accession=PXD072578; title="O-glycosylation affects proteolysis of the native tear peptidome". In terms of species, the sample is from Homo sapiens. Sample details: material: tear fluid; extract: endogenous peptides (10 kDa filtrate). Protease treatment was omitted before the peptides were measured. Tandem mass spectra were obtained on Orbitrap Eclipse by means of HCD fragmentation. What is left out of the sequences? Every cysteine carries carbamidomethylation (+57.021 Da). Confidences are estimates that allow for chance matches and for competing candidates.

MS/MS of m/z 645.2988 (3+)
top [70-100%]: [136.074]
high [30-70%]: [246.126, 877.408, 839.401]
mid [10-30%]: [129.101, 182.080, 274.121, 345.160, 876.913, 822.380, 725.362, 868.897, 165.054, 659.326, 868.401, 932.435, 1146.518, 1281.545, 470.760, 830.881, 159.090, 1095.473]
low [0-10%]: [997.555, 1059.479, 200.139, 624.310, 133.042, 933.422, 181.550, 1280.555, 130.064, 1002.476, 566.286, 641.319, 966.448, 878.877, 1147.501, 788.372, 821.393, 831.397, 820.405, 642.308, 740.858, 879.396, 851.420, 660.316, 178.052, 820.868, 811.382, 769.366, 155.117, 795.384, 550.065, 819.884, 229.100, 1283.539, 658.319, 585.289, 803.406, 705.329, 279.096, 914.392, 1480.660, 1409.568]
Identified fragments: 182.080 is y1 +Y, 624.310 is y5, 725.362 is y6 +T, 839.401 is y7 +N, 1002.476 is y8 +Y, 1059.479 is y9 +G, 1146.518 is y10 +S, 795.384 is y13++ +KWE, 830.881 is y14++ +A, 274.121 is b2 +CL, 345.160 is b3 +A, 659.326 is b5 +KW, 788.372 is b6 +E, 932.435 is b8 +SG, 1095.473 is b9 +Y, 769.366 is b13++, 819.884 is b14++ +T, 876.913 is b15++ +N, 279.096 is y2-NH3, 821.393 is y7-H2O, 822.380 is y7-NH3, 641.319 is b5-H2O, 642.308 is b5-NH3, 811.382 is b14-NH3++, 868.401 is b15-NH3++, 133.042 is a1, 246.126 is a2, 200.139 is int AK, 136.074 is imm Y, 159.090 is imm W, 868.897 is b15-NH3++ isotope
Peptide matches:
1. CLAKWESGYNTRATNY	99%
Mods: only the fixed ones
Chemical formula: C84H124N24O27S
Calculated monoisotopic mass: 1932.8788 Da
Mass error: -2.2 ppm
Intensity explained: 65%
Backbone bonds with an ion: 12 of 15
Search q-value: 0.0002
Protein: Lysozyme C (LYZ, P61626)
Species: Homo sapiens